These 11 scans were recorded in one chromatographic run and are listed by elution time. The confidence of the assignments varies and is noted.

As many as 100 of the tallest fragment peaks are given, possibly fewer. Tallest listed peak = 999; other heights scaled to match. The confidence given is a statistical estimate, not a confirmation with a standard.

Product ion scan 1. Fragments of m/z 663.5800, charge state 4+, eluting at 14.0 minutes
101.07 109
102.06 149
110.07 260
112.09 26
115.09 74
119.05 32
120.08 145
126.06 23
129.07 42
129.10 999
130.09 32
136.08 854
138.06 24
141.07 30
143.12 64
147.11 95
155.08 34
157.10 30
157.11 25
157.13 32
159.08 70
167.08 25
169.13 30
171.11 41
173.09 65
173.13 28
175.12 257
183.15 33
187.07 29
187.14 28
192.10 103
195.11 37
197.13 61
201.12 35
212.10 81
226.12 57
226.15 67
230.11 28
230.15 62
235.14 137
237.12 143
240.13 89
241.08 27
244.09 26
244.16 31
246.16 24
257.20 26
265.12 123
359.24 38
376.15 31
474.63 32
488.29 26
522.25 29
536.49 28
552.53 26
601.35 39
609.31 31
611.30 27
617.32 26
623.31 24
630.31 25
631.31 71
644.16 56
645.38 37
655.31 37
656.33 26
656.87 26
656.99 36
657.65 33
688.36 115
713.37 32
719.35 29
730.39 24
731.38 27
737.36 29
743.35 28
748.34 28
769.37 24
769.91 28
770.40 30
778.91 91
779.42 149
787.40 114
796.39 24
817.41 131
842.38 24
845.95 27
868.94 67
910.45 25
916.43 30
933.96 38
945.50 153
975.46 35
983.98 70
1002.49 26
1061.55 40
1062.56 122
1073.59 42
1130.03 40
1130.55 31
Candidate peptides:
1. YTKEYTEYNEEKKKEAEELAR (99%)
Mass error: +5.5 ppm
Bonds covered: 17 of 20
Protein: STAM-binding protein (STAMBP, O95630)
Location: 114-134
Fragment annotation:
* 136.08 = imm. Y
* 175.12 = y1
* 945.50 = y8
* 102.06 = imm. E
* 237.12 = a2
* 817.41 = y7
* 265.12 = b2
* 688.36 = y6
* 787.40 = y13^2
* 778.91 = y13-17^2
* 983.98 = y16^2
* 868.94 = y14^2
* 1073.59 = y9
* 1130.03 = y18^2
* 601.35 = y10^2
* 359.24 = y3
* 655.31 = b15^3
* 975.46 = y16-17^2
* 522.25 = b4
* 488.29 = y4
* 617.32 = y5
* 656.87 = y11-18^2
* 656.33 = y16^3
* 112.09 = imm. R-17
* 157.11 = y1-18
* 730.39 = y12^2
* 246.16 = y2
* 796.39 = y19^3

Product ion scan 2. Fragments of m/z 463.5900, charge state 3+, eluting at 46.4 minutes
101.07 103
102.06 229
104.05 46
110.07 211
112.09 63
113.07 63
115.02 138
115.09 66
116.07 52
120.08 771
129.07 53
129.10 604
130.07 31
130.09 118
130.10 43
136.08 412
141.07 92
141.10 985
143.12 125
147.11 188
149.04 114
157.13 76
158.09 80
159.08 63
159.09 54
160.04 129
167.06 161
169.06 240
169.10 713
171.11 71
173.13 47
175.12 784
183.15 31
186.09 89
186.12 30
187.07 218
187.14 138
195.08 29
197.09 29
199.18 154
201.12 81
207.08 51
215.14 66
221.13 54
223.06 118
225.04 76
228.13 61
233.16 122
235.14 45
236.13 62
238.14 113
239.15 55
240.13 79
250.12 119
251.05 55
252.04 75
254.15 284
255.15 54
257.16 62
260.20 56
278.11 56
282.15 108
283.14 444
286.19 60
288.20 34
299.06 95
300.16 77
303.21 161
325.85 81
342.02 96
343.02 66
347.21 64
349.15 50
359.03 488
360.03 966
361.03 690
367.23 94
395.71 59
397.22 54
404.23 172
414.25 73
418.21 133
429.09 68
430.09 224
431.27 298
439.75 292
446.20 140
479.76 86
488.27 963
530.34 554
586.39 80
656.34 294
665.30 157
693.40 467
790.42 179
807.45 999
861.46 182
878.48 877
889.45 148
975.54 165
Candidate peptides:
1. EGIIPANYVQKR at M+1 (90%)
Bonds covered: 10 of 11
Protein: Tyrosine-protein kinase CSK (CSK, P41240)
Location: 57-68
Fragment annotation:
* 807.45 = y6
* 141.10 = PA-28 internal
* 488.27 = y8^2
* 878.48 = y7
* 175.12 = y1
* 169.10 = PA internal
* 530.34 = y4
* 693.40 = y5
* 283.14 = PAN internal
* 136.08 = imm. Y
* 431.27 = y3
* 439.75 = y7^2
* 169.06 = b2-18
* 102.06 = a1
* 187.07 = b2
* 861.46 = y7-17
* 790.42 = y6-17
* 404.23 = y6^2
* 975.54 = y8
* 303.21 = y2
* 446.20 = PANY internal
* 143.12 = GI-28 internal
* 250.12 = NY-28 internal
* 282.15 = b3-18
* 101.07 = imm. Q
* 186.09 = AN internal
* 479.76 = y8-17^2
* 158.09 = y1-17
* 300.16 = b3
* 414.25 = y3-17
* 171.11 = GI internal
* 347.21 = y5^2
* 112.09 = imm. R-17
* 159.08 = a2
* 257.16 = y4-17^2
* 228.13 = VQ internal
* 286.19 = y2-17
* 395.71 = y6-17^2
* 278.11 = NY internal
* 349.15 = ANY internal

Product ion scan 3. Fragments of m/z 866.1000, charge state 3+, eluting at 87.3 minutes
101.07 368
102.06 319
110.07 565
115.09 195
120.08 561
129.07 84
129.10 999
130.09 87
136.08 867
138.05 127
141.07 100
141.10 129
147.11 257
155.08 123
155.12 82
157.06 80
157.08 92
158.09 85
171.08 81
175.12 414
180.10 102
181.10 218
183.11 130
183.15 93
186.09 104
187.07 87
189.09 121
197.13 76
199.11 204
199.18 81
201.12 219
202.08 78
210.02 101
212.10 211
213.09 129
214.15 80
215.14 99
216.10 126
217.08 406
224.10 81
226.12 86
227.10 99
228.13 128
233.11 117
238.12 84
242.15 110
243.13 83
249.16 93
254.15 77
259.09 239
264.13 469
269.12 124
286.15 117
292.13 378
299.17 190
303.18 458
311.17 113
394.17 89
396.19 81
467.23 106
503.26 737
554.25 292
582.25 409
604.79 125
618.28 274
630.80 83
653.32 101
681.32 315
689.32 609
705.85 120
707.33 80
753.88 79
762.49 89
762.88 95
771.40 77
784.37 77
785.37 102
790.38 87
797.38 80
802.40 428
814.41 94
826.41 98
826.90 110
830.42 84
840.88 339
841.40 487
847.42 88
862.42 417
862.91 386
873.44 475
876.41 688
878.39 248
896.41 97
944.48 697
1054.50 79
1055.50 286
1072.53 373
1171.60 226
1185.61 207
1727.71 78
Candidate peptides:
1. SEIDHVKKQC(+57.02)AN(+0.98)LQAAIADAEQR (55%)
2. SEIDHVKKQ(+0.98)C(+57.02)ANLQAAIADAEQR (45%)
Fragment annotation (first sequence):
* 503.26 = y4
* 944.48 = y9
* 689.32 = y6
* 110.07 = imm. H
* 873.44 = y8
* 303.18 = y2
* 802.40 = y7
* 862.42 = b15^2
* 175.12 = y1
* 582.25 = b5
* 217.08 = b2
* 1072.53 = y10
* 101.07 = imm. Q
* 102.06 = imm. E
* 681.32 = b6
* 554.25 = a5
* 1055.50 = y10-17
* 618.28 = y5
* 1185.61 = y11
* 604.79 = b10-17^2
* 189.09 = a2
* 286.15 = y2-17
* 826.90 = b14^2
* 785.37 = y7-17
* 653.32 = a6
* 762.88 = b13^2
* 158.09 = y1-17
* 753.88 = b13-18^2

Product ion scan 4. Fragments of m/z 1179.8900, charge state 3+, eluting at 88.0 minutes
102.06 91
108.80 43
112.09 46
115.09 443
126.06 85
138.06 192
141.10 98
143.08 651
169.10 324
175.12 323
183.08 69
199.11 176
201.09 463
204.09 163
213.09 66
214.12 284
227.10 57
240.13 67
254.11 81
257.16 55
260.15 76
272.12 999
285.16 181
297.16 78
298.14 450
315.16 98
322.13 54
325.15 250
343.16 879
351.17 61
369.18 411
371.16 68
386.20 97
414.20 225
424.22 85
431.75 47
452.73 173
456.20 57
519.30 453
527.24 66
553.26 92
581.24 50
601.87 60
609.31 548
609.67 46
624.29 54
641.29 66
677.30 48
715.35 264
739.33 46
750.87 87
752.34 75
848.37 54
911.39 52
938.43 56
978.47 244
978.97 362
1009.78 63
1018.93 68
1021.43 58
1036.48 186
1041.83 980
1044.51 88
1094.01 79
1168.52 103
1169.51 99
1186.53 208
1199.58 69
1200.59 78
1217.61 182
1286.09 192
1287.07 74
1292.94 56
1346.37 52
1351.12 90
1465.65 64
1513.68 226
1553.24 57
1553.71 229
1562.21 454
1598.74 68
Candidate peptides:
1. AAEAAPPTQEAQGETEPTEQAPDALEQAADTSRR at M+1 (90%)
Bonds covered: 14 of 33
Protein: Cell cycle and apoptosis regulator protein 2 (CCAR2, Q8N163)
Location: 447-480
Fragment annotation:
* 272.12 = b3
* 343.16 = b4
* 143.08 = b2
* 609.31 = y11^2
* 201.09 = AE internal
* 1562.21 = y29^2
* 519.30 = y4
* 115.09 = a2
* 369.18 = EAAP internal
* 978.97 = y18^2 M+1
* 169.10 = AP internal
* 175.12 = y1
* 715.35 = y13^2
* 325.15 = b4-18
* 978.47 = y18^2
* 1553.71 = y29-17^2
* 1513.68 = y28^2
* 414.20 = b5
* 1186.53 = y22^2
* 1286.09 = y24^2
* 1217.61 = y11
* 199.11 = PT internal
* 452.73 = y8^2
* 315.16 = a4
* 141.10 = AP-28 internal
* 386.20 = a5
* 553.26 = PPTQE internal
* 102.06 = imm. E
* 750.87 = y14^2
* 424.22 = PPTQ internal
* 254.11 = b3-18
* 1200.59 = y11-17
* 297.16 = QAP internal
* 260.15 = y4^2
* 183.08 = AE-18 internal
* 240.13 = AAP internal
* 213.09 = PD internal
* 527.24 = PTQEA internal
* 227.10 = EP internal
* 1553.24 = y29-18^2
* 624.29 = PPTQEA internal
* 112.09 = imm. R-17

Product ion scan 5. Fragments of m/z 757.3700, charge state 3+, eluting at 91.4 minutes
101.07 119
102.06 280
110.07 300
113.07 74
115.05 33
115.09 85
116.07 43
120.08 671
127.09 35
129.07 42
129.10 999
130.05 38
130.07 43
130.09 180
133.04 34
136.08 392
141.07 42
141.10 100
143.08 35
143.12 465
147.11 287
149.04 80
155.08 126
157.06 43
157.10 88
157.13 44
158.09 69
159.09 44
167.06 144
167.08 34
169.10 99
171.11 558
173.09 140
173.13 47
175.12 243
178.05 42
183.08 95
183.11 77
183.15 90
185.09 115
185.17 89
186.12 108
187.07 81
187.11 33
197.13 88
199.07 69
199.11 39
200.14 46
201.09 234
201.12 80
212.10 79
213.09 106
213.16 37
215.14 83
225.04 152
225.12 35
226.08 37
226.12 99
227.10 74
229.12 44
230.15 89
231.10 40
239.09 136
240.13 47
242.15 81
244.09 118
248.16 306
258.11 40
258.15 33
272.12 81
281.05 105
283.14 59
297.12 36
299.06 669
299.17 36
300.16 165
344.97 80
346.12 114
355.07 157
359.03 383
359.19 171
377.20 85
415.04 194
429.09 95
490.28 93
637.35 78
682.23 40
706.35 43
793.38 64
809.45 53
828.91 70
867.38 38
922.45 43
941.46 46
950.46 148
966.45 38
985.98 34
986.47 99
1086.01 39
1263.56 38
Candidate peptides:
1. VAEAGGEASSPRDTSAFFLETK (99%)
Mass error: +0.8 ppm
Bonds covered: 10 of 21
Protein: Docking protein 2 (DOK2, O60496)
Location: 68-89
Fragment annotation:
* 129.10 = y1-18
* 120.08 = imm. F
* 171.11 = b2
* 143.12 = a2
* 248.16 = y2
* 147.11 = y1
* 102.06 = imm. E
* 130.09 = y1-17
* 359.19 = y3-18
* 300.16 = b3
* 950.46 = y18^2
* 244.09 = GGE internal
* 490.28 = y4
* 230.15 = y2-18
* 377.20 = y3
* 272.12 = AEA internal
* 637.35 = y5
* 828.91 = y15^2
* 941.46 = y18-18^2
* 116.07 = y2-17^2
* 258.11 = EAG internal
* 1086.01 = y21^2
* 226.08 = GGE-18 internal
* 985.98 = y19^2

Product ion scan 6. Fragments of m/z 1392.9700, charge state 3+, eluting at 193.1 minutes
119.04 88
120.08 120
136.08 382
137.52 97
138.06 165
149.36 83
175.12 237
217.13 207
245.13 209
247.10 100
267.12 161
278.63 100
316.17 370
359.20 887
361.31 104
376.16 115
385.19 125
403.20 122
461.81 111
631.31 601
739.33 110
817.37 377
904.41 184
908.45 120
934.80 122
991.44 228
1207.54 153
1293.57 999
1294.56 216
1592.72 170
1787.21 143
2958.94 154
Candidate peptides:
1. (+42.01)-MYTDIQEPM(+15.99)LSAAQEQFGGNPFASLVSNTSSGEGSQPSR (40%)
2. (+42.01)-M(+15.99)YTDIQEPMLSAAQEQFGGNPFASLVSNTSSGEGSQPSR (15%)
Fragment annotation (first sequence):
* 1293.57 = y13
* 359.20 = y3
* 631.31 = y6
* 136.08 = imm. Y
* 817.37 = y8
* 316.17 = y6^2
* 175.12 = y1
* 991.44 = y10
* 245.13 = PF internal
* 217.13 = PF-28 internal
* 904.41 = y9
* 403.20 = PFAS internal
* 120.08 = imm. F

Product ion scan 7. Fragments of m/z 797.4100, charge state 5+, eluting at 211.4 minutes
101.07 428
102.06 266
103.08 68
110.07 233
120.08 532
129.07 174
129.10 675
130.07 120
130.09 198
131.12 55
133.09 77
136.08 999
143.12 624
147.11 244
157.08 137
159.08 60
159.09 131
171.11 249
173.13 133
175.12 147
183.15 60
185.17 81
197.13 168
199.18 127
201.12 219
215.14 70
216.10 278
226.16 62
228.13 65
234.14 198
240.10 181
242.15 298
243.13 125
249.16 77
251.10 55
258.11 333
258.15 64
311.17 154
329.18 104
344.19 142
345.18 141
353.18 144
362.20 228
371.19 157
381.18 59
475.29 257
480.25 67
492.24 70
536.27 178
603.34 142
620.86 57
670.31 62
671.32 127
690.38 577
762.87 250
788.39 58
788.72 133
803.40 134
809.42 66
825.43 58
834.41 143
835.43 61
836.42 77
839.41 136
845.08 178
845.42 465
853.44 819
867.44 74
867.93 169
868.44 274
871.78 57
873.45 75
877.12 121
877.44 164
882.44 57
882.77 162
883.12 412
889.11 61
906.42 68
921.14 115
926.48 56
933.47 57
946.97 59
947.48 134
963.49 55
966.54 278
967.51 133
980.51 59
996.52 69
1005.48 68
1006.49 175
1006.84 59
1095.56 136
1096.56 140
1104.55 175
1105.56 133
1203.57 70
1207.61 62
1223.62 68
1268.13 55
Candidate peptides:
1. GITGVEDKESWHGKPLPKN(+0.98)MAEQIIQEIYSQIQSK (60%)
2. GITGVEDKESWHGKPLPKNMAEQ(+0.98)IIQEIYSQIQSK (25%)
3. GITGVEDKESWHGKPLPKNMAEQIIQEIYSQIQSK at M+1 (5%)
Protein: Transketolase (TKT, P29401)
Location: 247-281
Fragment annotation (first sequence):
* 136.08 = imm. Y
* 853.44 = y7
* 129.10 = y1-18
* 143.12 = a2
* 690.38 = y6
* 845.42 = b23^3
* 101.07 = imm. Q
* 883.12 = b24^3
* 258.11 = EQ internal
* 242.15 = QI internal
* 216.10 = SQ internal
* 966.54 = y8
* 102.06 = imm. E
* 475.29 = y4
* 762.87 = b14^2
* 171.11 = b2
* 147.11 = y1
* 110.07 = imm. H
* 362.20 = y3
* 130.09 = y1-17
* 234.14 = y2
* 240.10 = EQ-18 internal
* 1006.49 = b27^3
* 867.93 = b16^2
* 197.13 = IT-18 internal
* 371.19 = EQI internal
* 311.17 = b4-18
* 344.19 = y3-18
* 603.34 = y5
* 345.18 = y3-17
* 1096.56 = y9 M+1
* 1095.56 = y9
* 159.09 = imm. W
* 243.13 = EI internal
* 329.18 = b4
* 836.42 = y7-17
* 1203.57 = b22^2
* 215.14 = IT internal
* 492.24 = IYSQ internal
* 1223.62 = y10
* 258.15 = KE internal
* 670.31 = b12^2
* 226.16 = KP internal
* 835.43 = y7-18
* 159.08 = TG internal
* 980.51 = b18^2
* 963.49 = b26^3
* 251.10 = YS internal

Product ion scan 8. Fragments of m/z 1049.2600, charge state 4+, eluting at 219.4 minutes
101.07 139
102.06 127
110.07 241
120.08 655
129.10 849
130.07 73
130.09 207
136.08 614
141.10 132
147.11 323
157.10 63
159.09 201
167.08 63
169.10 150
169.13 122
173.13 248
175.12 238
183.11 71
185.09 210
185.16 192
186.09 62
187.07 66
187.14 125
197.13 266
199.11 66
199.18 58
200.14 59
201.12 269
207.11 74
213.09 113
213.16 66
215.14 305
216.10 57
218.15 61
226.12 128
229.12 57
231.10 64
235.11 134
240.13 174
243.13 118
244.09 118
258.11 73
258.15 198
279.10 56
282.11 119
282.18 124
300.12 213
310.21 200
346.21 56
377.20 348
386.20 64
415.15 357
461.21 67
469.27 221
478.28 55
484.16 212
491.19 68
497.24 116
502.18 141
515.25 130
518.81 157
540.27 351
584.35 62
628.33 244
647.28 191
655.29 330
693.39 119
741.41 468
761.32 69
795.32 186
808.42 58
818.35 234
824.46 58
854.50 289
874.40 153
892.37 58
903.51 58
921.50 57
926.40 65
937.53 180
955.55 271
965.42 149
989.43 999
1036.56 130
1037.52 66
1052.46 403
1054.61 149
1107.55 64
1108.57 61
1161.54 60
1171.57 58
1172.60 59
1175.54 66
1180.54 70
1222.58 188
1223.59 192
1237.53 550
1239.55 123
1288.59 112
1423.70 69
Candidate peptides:
1. AGEKELILTVLSVPPHEADNLDPSDDSLGQSFYDYTEK at M+1 (85%)
Bonds covered: 18 of 37
Protein: Sorting nexin-27 (SNX27, Q96L92)
Location: 123-160
Fragment annotation:
* 129.10 = y1-18
* 120.08 = imm. F
* 136.08 = imm. Y
* 1237.53 = y10
* 741.41 = b7
* 1052.46 = y8
* 415.15 = DPSD internal
* 540.27 = y4
* 377.20 = y3
* 655.29 = y5
* 147.11 = y1
* 215.14 = LT internal
* 854.50 = b8
* 955.55 = b9
* 201.12 = TV internal
* 197.13 = VP internal
* 173.13 = TV-28 internal
* 628.33 = b6
* 110.07 = imm. H
* 818.35 = y6
* 469.27 = b9-18^2
* 300.12 = DPS internal
* 185.09 = b4-17^2
* 130.09 = y1-17
* 258.15 = y2-18
* 185.16 = VL-28 internal
* 647.28 = PPHEAD internal
* 937.53 = b9-18
* 518.81 = b10-18^2
* 1054.61 = b10
* 965.42 = y7
* 502.18 = PSDDS internal
* 101.07 = a2
* 235.11 = SF internal
* 515.25 = b5
* 102.06 = imm. E
* 187.14 = LT-28 internal
* 169.13 = VP-28 internal
* 282.11 = DPS-18 internal
* 243.13 = EL internal
* 497.24 = b5-18
* 213.09 = DP internal
* 207.11 = SF-28 internal
* 258.11 = b3
* 183.11 = TV-18 internal
* 461.21 = PPHE internal
* 187.07 = GE internal
* 213.16 = VL internal
* 926.40 = y16^2
* 386.20 = b4
* 231.10 = TE internal
* 186.09 = GQ internal
* 584.35 = b11^2
* 229.12 = LD internal
* 216.10 = QS internal
* 279.10 = YD internal
* 478.28 = b9^2

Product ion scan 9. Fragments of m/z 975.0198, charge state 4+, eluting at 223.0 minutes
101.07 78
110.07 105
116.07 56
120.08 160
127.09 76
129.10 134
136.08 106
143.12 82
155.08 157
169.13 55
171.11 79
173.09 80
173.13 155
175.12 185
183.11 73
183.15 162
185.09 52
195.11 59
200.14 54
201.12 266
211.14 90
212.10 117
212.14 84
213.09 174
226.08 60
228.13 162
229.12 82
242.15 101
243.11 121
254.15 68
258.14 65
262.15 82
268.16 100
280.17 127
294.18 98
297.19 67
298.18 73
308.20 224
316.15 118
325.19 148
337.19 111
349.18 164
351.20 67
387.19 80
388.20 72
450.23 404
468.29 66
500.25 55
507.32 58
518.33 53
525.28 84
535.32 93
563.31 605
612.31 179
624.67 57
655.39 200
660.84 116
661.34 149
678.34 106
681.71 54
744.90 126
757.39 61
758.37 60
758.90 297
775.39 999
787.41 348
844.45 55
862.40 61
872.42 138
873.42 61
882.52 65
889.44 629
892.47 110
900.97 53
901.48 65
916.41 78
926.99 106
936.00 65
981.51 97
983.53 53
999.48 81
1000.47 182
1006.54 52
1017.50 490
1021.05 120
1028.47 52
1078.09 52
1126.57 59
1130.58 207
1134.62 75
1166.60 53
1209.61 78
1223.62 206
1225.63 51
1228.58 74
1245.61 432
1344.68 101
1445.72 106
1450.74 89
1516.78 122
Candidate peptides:
1. GGLPPLPLHPGGDQGGPPVGPLSLGLATVDIQNPDITSSR (99%)
Mass error: +1.8 ppm
Bonds covered: 20 of 39
Protein: Actin nucleation-promoting factor WAS (WAS, P42768)
Location: 172-211
Fragment annotation:
* 775.39 = y7
* 889.44 = y8
* 563.31 = y5
* 1017.50 = y9
* 1245.61 = y11
* 450.23 = y4
* 201.12 = LS internal
* 308.20 = LPP internal
* 1130.58 = y10
* 655.39 = PPLPLH internal
* 175.12 = y1
* 1000.47 = y9-17
* 213.09 = PD internal
* 349.18 = y3
* 183.15 = LP-28 internal
* 228.13 = b3
* 155.08 = PG internal
* 173.13 = LS-28 internal
* 325.19 = b4
* 280.17 = PLS-18 internal
* 243.11 = QN internal
* 316.15 = TVD internal
* 212.10 = NP internal
* 1445.72 = y13
* 678.34 = y6
* 110.07 = imm. H
* 242.15 = IQ internal
* 1344.68 = y12
* 268.16 = GLP internal
* 294.18 = PPV internal
* 535.32 = b6
* 211.14 = LP internal
* 1450.74 = b16
* 229.12 = DI internal
* 262.15 = y2
* 143.12 = GL-28 internal
* 999.48 = y9-18
* 387.19 = ATVD internal
* 173.09 = AT internal
* 171.11 = GL internal
* 101.07 = imm. Q
* 127.09 = PG-28 internal
* 1134.62 = b25^2
* 1228.58 = y11-17
* 183.11 = LS-18 internal
* 298.18 = PLS internal
* 388.20 = y7^2
* 254.15 = PVG internal
* 351.20 = GPPV internal
* 297.19 = a4
* 468.29 = PLSLG internal
* 258.14 = SLG internal
* 901.48 = b20^2 M+1
* 882.52 = b9
* 757.39 = y7-18
* 758.37 = y7-17
* 195.11 = PP internal
* 500.25 = y9-18^2
* 200.14 = a3
* 900.97 = b20^2
* 518.33 = PPLPL internal
* 185.09 = PD-28 internal

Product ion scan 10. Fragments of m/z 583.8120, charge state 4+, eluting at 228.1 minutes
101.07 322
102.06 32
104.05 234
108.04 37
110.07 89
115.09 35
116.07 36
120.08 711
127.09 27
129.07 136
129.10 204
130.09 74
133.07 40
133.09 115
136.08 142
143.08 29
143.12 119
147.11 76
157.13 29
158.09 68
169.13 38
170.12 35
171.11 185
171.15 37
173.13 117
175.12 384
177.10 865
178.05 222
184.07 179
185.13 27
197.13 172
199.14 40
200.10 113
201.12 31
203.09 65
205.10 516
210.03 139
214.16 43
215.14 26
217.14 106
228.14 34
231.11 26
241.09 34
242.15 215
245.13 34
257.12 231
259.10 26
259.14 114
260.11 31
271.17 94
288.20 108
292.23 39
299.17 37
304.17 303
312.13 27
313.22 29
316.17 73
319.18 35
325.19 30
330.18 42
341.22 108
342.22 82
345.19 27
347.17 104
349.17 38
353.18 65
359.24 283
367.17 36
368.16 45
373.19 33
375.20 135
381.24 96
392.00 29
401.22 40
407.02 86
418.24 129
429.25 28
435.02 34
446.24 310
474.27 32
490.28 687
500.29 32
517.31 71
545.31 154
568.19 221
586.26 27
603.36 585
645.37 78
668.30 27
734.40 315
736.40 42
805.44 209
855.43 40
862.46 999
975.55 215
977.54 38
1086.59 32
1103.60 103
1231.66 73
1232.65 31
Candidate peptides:
1. GFVAAVVNGSAQGAQIGAMLMAIR (99%)
Mass error: -0.1 ppm
Bonds covered: 16 of 23
Protein: Thymidine phosphorylase (TYMP, P19971)
Location: 56-79
Fragment annotation:
* 862.46 = y8
* 177.10 = a2
* 120.08 = imm. F
* 490.28 = y4
* 603.36 = y5
* 205.10 = b2
* 175.12 = y1
* 101.07 = imm. Q
* 734.40 = y6
* 446.24 = b5
* 304.17 = b3
* 359.24 = y3
* 104.05 = imm. M
* 257.12 = AQG internal
* 975.55 = y9
* 242.15 = QI internal
* 805.44 = y7
* 171.11 = VA internal
* 545.31 = b6
* 129.07 = GA internal
* 375.20 = b4
* 418.24 = a5
* 143.12 = VA-28 internal
* 200.10 = AQ internal
* 288.20 = y2
* 341.22 = VAAV internal
* 217.14 = ML-28 internal
* 1103.60 = y10
* 271.17 = y2-17
* 342.22 = y3-17
* 1231.66 = y12
* 316.17 = AML internal
* 517.31 = a6
* 158.09 = y1-17
* 203.09 = AM internal
* 214.16 = QI-28 internal
* 199.14 = VV internal
* 299.17 = QIG internal
* 171.15 = VV-28 internal
* 115.09 = AA-28 internal
* 245.13 = ML internal
* 373.19 = IGAM internal
* 1086.59 = y10-17
* 260.11 = GAM internal
* 157.13 = AI-28 internal
* 143.08 = AA internal
* 429.25 = LMAI internal
* 185.13 = AI internal

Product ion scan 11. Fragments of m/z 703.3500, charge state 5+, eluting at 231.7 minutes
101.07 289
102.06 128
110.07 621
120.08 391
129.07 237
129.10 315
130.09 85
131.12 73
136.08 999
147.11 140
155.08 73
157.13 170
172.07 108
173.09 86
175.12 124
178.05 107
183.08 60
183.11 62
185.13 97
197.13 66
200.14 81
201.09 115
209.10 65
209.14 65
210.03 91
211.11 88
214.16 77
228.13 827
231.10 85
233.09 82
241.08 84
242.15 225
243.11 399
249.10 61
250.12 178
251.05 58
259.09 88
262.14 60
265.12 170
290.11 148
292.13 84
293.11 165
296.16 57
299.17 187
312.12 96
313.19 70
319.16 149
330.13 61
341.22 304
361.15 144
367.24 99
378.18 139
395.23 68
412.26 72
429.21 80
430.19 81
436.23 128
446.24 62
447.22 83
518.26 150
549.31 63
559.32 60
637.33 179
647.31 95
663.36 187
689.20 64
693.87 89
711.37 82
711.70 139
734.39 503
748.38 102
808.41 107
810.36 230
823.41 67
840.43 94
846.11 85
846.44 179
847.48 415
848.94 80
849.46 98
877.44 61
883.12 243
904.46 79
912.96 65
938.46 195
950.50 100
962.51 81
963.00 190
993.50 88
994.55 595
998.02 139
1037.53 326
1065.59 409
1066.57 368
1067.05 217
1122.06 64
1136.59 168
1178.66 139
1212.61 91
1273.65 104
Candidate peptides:
1. AGNYEEALQLYQ(+0.98)HAVQYFLHVVKYEAQGDK (45%)
2. AGNYEEALQLYQHAVQYFLHVVKYEAQGDK at M+1 (30%)
3. AGNYEEALQ(+0.98)LYQHAVQYFLHVVKYEAQGDK (15%)
4. AGNYEEALQLYQHAVQ(+0.98)YFLHVVKYEAQGDK (10%)
Protein: Vacuolar protein sorting-associated protein 4B (VPS4B, O75351)
Location: 24-53
Fragment annotation (first sequence):
* 136.08 = imm. Y
* 110.07 = imm. H
* 243.11 = b3
* 120.08 = imm. F
* 1037.53 = y9
* 129.10 = y1-18
* 101.07 = a2
* 129.07 = b2
* 810.36 = y7
* 938.46 = y8
* 299.17 = AVQ internal
* 846.44 = y21^3
* 637.33 = y11^2
* 1136.59 = y10
* 518.26 = y5
* 319.16 = y3
* 147.11 = y1
* 711.70 = y18^3 M+1
* 998.02 = y17^2
* 436.23 = HAVQ internal
* 102.06 = imm. E
* 1273.65 = y11
* 950.50 = y24^3
* 312.12 = EEA-18 internal
* 647.31 = y6
* 840.43 = y14-17^2
* 1212.61 = y20^2
* 693.87 = y12^2
* 993.50 = y25^3
* 130.09 = y1-17
* 447.22 = y4
* 711.37 = y18^3
* 430.19 = y4-17
* 962.51 = y16^2
* 848.94 = y14^2
* 429.21 = y4-18
* 904.46 = y15-17^2
* 313.19 = ALQ internal
* 912.96 = y15^2
* 1122.06 = y19-18^2
* 330.13 = EEA internal
* 262.14 = y2

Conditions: The material is from Homo sapiens. Conditions of this sample: material: peripheral blood mononuclear cells; treatment: untreated control; extract: cytoplasmic proteins; method: LC-MS/MS, Q Exactive. The peptides come from proteins digested with trypsin. Peptides were fragmented with HCD.